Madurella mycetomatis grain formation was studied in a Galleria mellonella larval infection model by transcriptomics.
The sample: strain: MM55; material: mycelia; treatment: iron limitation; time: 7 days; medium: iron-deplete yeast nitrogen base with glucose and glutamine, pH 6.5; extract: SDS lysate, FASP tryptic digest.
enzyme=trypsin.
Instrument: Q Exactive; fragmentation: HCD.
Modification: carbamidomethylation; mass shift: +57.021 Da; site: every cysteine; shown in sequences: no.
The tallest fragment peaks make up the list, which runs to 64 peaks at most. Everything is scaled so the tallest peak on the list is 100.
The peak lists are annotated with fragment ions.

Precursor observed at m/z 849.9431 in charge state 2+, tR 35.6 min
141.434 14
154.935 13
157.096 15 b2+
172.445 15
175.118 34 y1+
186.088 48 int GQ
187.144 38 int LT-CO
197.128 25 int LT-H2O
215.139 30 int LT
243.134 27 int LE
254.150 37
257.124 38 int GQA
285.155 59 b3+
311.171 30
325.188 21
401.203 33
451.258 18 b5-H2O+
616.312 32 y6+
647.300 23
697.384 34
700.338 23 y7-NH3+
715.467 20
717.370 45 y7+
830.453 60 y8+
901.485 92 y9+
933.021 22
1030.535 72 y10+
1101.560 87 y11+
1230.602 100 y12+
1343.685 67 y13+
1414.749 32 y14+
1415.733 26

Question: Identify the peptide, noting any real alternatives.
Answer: VGQALEAEALTGQNAAR
Estimated probability: 99%

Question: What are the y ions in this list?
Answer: y1, y6, y7, y8, y9, y10, y11, y12, y13 and y14.

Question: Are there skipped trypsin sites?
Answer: No.